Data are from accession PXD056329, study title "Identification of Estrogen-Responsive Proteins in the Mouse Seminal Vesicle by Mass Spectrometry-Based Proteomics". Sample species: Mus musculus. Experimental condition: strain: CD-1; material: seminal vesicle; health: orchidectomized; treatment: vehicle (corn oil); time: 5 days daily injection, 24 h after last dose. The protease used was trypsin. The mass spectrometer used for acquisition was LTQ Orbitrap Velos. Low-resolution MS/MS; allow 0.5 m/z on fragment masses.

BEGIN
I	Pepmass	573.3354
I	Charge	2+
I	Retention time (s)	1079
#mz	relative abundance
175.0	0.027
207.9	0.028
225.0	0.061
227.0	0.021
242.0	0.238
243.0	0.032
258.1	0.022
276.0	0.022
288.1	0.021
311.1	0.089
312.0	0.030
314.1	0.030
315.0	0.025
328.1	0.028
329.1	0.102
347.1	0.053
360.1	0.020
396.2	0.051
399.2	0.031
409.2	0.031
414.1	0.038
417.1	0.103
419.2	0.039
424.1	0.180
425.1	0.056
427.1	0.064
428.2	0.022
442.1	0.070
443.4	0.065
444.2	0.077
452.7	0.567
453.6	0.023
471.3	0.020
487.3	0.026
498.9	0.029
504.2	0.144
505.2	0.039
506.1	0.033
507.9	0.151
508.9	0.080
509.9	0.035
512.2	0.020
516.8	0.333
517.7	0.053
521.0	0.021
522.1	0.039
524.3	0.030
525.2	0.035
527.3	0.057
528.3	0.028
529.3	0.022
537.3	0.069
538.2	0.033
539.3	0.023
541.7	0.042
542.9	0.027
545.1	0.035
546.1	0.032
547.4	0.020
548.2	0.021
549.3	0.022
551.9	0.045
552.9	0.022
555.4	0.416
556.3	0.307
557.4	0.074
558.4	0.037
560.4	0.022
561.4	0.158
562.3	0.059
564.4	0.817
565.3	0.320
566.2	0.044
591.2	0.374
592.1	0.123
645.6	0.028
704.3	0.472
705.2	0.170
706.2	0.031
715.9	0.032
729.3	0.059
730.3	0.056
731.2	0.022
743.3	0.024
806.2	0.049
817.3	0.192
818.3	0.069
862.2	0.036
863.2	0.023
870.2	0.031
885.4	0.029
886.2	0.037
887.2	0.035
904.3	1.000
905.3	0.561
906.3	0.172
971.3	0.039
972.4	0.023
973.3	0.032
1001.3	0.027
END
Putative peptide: IQSILSSGGKR (prob. 99%)
Modifications: none; Elemental formula: C48H88N16O16; Calculated monoisotopic mass: 1144.6564 Da; Mass error: -0.2 ppm; Cleavages seen: 9 of 10; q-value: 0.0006; Protein match: Ganglioside GM2 activator (Gm2a, Q60648); Protein's organism: Mus musculus; Observed mass: 1144.656 Da
Identified fragments: y1 175.0; y3 360.1; y4 417.1; y5 504.2; y6 591.2; y7 704.3; y8 817.3; y9 904.3; y9++ 452.7; y10++ 516.8; b2 242.0; b3 329.1; b4 442.1; b5 555.4; b7 729.3; y4-H2O 399.2; y10-H2O++ 507.9; b2-NH3 225.0; b3-H2O 311.1; b4-H2O 424.1; b5-H2O 537.3; a4 414.1; parent-H2O++ 564.4; y5 M+1 505.2; y6 M+1 592.1; y7 M+1 705.2; y8 M+1 818.3; y9 M+1 905.3